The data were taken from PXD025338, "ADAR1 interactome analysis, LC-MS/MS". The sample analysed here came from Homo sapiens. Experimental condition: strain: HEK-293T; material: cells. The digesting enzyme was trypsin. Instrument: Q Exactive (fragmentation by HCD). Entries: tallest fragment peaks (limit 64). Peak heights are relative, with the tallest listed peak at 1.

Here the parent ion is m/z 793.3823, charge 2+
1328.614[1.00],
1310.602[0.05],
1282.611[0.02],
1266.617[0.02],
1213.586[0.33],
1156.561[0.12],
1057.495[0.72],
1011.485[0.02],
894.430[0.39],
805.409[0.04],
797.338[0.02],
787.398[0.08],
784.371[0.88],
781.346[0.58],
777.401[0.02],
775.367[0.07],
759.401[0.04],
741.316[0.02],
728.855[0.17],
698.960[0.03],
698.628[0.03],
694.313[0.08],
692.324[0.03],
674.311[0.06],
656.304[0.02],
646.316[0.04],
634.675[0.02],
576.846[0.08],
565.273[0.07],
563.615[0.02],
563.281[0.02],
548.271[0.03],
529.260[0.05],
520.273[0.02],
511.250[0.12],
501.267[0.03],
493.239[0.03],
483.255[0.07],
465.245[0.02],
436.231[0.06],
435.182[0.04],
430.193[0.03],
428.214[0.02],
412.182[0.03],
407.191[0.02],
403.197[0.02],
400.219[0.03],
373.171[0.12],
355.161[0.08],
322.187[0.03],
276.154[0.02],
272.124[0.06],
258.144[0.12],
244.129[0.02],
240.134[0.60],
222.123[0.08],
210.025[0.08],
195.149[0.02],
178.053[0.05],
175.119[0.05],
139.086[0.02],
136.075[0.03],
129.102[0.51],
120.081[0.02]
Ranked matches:
1. EKN[Deamidated]GVYISEENFR (high, 99%)
Molecular formula: C69H104N18O25
Calculated mass: 1584.7420 Da
Matched intensity: 80%
Backbone bonds with an ion: 12 of 12
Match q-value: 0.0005
Protein: Kinesin-like protein KIF11 (KIF11, P52732)
Position in protein: 394-406
Observed mass: 1584.750 Da
Residues the ladder does not order: none
Fragment matches:
1328.614,y11
784.371,p-H2O 2+
1057.495,y8
240.134,b2-H2O
781.346,y6
894.430,y7
1213.586,y10
728.855,y12 2+
511.250,b9 2+
258.144,b2
373.171,b3
1156.561,y9
787.398,b7-H2O
694.313,y5
355.161,b3-H2O
565.273,y4
674.311,b6-H2O
436.231,y3
272.124,int(N[Deamidated]GV)
529.260,b5
175.119,y1
1310.602,y11-H2O
805.409,b7
692.324,b6
430.193,b4
400.219,int(KN[Deamidated]GV)
136.075,imm(Y)
412.182,b4-H2O
322.187,y2
501.267,a5
244.129,int(KN[Deamidated])
120.081,imm(F)